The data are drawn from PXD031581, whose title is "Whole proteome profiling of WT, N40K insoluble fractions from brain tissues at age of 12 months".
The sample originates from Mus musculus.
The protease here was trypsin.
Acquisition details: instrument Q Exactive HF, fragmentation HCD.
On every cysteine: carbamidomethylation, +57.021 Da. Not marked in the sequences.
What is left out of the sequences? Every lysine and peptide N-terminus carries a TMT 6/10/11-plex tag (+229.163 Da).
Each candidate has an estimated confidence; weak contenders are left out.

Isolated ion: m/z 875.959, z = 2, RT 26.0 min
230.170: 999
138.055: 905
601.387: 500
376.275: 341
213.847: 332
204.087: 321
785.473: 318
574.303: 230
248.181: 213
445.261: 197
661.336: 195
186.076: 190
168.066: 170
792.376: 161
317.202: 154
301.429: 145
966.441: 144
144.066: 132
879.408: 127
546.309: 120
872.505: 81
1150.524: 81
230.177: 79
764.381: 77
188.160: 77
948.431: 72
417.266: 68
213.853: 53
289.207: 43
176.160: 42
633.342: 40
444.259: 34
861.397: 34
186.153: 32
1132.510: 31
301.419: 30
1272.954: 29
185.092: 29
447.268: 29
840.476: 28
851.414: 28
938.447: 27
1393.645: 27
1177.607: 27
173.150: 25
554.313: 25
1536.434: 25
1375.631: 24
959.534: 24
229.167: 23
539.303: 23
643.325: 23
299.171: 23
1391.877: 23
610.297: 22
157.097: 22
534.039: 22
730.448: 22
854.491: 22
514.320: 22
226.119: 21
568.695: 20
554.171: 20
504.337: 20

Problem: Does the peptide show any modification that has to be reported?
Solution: Nope.

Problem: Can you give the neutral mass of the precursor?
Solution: Computed: 1749.903 Da. Method: (m/z − 1.00728) × 2.

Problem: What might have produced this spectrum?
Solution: SQESMSSPSPQK (very high, 99%)

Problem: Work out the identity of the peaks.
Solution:
157.097	int. SP-CO
185.092	int. SP
226.119	int. PQ
230.170	whole tag
289.207	a(1)
317.202	b(1)
376.275	y(1)
417.266	a(2)
445.261	b(2)
504.337	y(2)
546.309	a(3)
574.303	b(3)
601.387	y(3)
633.342	a(4)
643.325	b(4)-H2O
661.336	b(4)
764.381	a(5)
785.473	y(5)
792.376	b(5)
851.414	a(6)
854.491	y(6)-H2O
861.397	b(6)-H2O
872.505	y(6)
879.408	b(6)
938.447	a(7)
948.431	b(7)-H2O
959.534	y(7)
966.441	b(7)
1132.510	b(9)-H2O
1150.524	b(9)
1177.607	y(9)
1375.631	b(11)